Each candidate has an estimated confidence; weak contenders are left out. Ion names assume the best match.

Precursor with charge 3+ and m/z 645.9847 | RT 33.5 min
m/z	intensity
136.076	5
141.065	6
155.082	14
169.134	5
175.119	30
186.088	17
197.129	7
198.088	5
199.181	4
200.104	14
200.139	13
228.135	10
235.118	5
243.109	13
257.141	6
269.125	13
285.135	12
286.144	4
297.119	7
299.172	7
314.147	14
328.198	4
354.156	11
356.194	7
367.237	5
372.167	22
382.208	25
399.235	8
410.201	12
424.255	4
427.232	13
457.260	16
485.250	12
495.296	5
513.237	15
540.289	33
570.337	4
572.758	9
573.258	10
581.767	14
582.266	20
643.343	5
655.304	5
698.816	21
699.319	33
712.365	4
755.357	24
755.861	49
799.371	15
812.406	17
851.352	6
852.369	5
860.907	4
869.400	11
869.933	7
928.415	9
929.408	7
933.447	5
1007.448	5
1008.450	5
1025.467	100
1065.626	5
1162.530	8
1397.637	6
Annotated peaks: [(175.12, "y1 +R"), (540.29, "y4 +HID"), (799.37, "y7 +GSD"), (928.42, "y8 +E"), (1025.47, "y9 +P"), (513.24, "y9++"), (1162.53, "y10 +H"), (581.77, "y10++"), (755.36, "y13++ +ISF"), (200.10, "b3 +AGA"), (314.15, "b4 +N"), (427.23, "b5 +L"), (1007.45, "y9-H2O"), (1008.45, "y9-NH3"), (572.76, "y10-H2O++"), (573.26, "y10-NH3++"), (297.12, "b4-NH3"), (410.20, "b5-NH3"), (399.24, "a5"), (186.09, "internal-AN"), (200.14, "internal-NL-CO"), (228.14, "internal-NL"), (235.12, "internal-HP"), (243.11, "internal-GAN"), (257.14, "internal-FH-CO"), (285.14, "internal-FH"), (299.17, "internal-ANL"), (354.16, "internal-SFH-H2O"), (356.19, "internal-GANL"), (372.17, "internal-SFH"), (485.25, "internal-ISFH"), (582.27, "y10++ iso1")]
Candidates, best first:
#1 AGANLISFHPEGSDHIDR - very strong
Modifications: none
Elemental formula: C83H126N26O28
Theoretical neutral mass: 1934.9235 Da
Intensity explained: 61%
Cleavages seen: 9 of 17
Neutral mass: 1934.932 Da

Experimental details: The sample analysed here came from Burkholderia sp. H5.7(2011). Experimental condition: strain: SRS-46; genome: SAMN08567954; material: cells; treatment: untreated (no uranium); dose: 0 µM uranium; time: 1 day; medium: 4 M medium with 0.04% yeast extract. Protease used: trypsin. Instrument | Q Exactive.